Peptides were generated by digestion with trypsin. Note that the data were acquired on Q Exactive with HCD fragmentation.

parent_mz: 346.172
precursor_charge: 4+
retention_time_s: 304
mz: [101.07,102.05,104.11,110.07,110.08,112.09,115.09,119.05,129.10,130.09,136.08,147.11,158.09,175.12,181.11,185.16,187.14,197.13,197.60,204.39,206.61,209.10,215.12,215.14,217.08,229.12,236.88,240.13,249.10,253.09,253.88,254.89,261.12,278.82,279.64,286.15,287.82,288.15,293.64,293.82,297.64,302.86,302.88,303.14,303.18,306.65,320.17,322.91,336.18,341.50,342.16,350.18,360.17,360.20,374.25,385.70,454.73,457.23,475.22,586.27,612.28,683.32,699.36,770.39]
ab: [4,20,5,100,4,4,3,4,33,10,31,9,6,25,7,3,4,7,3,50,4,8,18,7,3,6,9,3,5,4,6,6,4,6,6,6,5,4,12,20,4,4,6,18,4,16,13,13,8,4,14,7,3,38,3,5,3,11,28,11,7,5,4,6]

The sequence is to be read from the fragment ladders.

The precursor, m/z 346.172 with charge state 4+, has neutral mass 1380.659 Da.

The y series is read from the C-terminus and starts from water plus a proton (19.018):
y1 175.12: +156.10 = R
y2 303.18: +128.06 = Q
y3 360.20: +57.02 = G
y4 475.22: +115.02 = D
y5 612.28: +137.06 = H
y6 683.32: +71.04 = A
Interval from the last y ion to the full peptide (MH+): 698.35 = a gap that this step does not resolve

b series, read from the N-terminus, starting from a proton (1.007):
b2 320.17: +319.16 = a gap consistent with R + Y
b3 457.23: +137.06 = H
b4 586.27: +129.04 = E
b5 699.36: +113.09 = L/I
b6 770.39: +71.03 = A

Putting the steps together: [319.16 Da]HELAHDGQR. This is not a full sequence. L is written for L/I.

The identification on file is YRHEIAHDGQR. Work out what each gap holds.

319.16 = YR (calculated 319.164)
Whole peptide: calculated 1380.665 Da, measured 1380.659.

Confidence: almost certain
Assigned peaks:
175.12: y1+
303.18: y2+
360.20: y3+
475.22: y4+
612.28: y5+
306.65: y5++
683.32: y6+
342.16: y6++
320.17: b2+
457.23: b3+
229.12: b3++
586.27: b4+
293.64: b4++
699.36: b5+
350.18: b5++
770.39: b6+
385.70: b6++
341.50: b8+++
158.09: y1-NH3+
286.15: y2-NH3+
297.64: y5-H2O++
303.14: b2-NH3+
181.11: internal AH-CO
209.10: internal AH
253.09: internal HD
101.07: imm(Q)
102.05: imm(E)
110.07: imm(H)
112.09: imm(R-NH3)
136.08: imm(Y)